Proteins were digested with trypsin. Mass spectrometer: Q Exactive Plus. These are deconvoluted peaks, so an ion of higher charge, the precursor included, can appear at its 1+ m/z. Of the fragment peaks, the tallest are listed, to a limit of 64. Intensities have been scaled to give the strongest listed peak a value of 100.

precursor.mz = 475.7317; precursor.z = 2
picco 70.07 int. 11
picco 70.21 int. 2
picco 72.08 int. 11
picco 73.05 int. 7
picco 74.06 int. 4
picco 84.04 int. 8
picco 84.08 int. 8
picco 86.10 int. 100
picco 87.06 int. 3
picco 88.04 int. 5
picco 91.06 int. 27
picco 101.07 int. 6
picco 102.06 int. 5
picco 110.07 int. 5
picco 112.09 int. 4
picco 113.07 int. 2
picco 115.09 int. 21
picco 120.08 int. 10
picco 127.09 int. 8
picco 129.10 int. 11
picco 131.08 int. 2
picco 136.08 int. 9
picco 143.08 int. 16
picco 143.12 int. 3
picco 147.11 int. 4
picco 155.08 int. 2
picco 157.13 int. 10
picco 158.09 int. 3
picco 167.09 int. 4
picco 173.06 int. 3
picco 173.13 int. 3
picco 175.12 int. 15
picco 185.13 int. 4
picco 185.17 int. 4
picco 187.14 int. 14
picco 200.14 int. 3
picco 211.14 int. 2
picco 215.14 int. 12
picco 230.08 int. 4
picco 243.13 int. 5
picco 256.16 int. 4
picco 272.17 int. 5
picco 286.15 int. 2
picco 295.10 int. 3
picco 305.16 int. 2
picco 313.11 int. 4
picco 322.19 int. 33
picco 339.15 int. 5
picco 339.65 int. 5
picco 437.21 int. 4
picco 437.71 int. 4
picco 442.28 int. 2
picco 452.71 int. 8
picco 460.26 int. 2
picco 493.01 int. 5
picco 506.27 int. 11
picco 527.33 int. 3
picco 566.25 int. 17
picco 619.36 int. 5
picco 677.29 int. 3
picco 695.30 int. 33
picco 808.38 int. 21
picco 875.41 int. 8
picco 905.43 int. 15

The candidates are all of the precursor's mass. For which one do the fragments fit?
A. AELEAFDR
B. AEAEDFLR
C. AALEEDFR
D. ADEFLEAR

Best fit: C

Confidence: 99%
Fragment ions: immonium L/I at 86.10, y2 at 322.19, y5 at 695.30, y6 at 808.38, a2 at 115.09, y4 at 566.25, b2 at 143.08, y1 at 175.12, internal LE-CO at 215.14, immonium F at 120.08, internal AL-CO at 157.13, immonium E-H2O at 84.04, internal LE at 243.13, immonium D at 88.04, immonium E at 102.06, y5-H2O^2 at 339.15, y3 at 437.21, immonium R-NH3 at 112.09, internal AL at 185.13, b3 at 256.16, y1-NH3 at 158.09, y5-H2O at 677.29, y2-NH3 at 305.16